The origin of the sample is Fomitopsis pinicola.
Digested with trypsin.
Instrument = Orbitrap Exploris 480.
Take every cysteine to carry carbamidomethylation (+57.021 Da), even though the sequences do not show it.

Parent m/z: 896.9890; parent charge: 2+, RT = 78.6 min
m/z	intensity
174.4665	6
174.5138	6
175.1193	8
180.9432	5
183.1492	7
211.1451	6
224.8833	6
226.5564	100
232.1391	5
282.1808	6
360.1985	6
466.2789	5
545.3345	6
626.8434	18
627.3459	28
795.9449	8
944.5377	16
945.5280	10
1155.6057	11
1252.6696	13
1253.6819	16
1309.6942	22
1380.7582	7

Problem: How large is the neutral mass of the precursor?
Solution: M = (m/z − 1.00728) × 2 = 1791.963 Da.

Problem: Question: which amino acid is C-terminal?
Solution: Arginine (R)

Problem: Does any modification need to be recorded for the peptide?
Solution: No, none.

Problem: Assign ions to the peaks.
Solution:
  175.1193 y1
  232.1391 y2
  282.1808 internal PLA
  360.1985 y4
  626.8434 y12++
  795.9449 y16++
  944.5377 y9
  1155.6057 y11
  1252.6696 y12
  1253.6819 y12 iso1
  1309.6942 y13
  1380.7582 y14

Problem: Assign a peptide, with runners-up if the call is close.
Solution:
  TTPLAGPPNPNFLLGAGR: 0.99